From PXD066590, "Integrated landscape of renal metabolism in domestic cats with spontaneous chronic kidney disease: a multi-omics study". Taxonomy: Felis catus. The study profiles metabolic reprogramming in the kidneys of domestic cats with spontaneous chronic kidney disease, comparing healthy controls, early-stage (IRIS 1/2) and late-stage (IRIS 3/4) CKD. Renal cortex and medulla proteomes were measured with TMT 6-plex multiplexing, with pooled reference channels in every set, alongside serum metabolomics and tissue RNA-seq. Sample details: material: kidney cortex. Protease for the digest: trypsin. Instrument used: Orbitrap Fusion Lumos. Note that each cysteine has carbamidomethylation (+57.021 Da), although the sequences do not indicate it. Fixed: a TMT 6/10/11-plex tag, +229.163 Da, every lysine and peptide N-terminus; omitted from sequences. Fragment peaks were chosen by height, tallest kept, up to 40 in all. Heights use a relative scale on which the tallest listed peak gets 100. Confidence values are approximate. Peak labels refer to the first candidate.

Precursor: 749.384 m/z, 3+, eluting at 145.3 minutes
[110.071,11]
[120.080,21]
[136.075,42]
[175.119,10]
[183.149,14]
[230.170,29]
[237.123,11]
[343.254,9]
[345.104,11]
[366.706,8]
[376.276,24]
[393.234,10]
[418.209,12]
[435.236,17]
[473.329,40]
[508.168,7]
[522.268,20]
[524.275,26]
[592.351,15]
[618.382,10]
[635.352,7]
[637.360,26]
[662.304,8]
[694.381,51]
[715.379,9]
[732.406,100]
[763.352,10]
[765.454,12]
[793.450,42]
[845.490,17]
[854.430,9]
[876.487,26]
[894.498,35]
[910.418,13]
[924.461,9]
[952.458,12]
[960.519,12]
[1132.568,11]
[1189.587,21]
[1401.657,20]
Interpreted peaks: 175.119 y(1) +R; 435.236 y(3) +PY; 522.268 y(4) +S; 635.352 y(5) +L; 732.406 y(6) +P; 366.706 y(6)++; 845.490 y(7) +I; 960.519 y(8) +D; 1132.568 y(10) +GD; 1189.587 y(11) +G; 393.234 b(1) +Y; 524.275 b(2) +M; 637.360 b(3) +I; 694.381 b(4) +G; 793.450 b(5) +V; 894.498 b(6) +T; 1401.657 b(11); 418.209 y(3)-NH3; 715.379 y(6)-NH3; 876.487 b(6)-H2O; 765.454 a(5); 345.104 int. GGDD; 136.075 imm. Y; 230.170 whole tag
Peptide call: YMIGVTYGGDDIPLSPYR
Estimated confidence: near certain
Alternative assignments: none
Formula: C100[13C]4H157N22[15N]O30S; Monoisotopic mass: 2245.1292 Da; Matched intensity: 72%; Cleavages seen: 15 of 17; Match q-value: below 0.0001; From protein: Calponin-homology (CH) domain-containing protein (FLNB, A0ABI7YC43); Species: Felis catus; Precursor neutral mass: 2245.130 Da; Stretches of unproven order: G9-D10, P16-Y17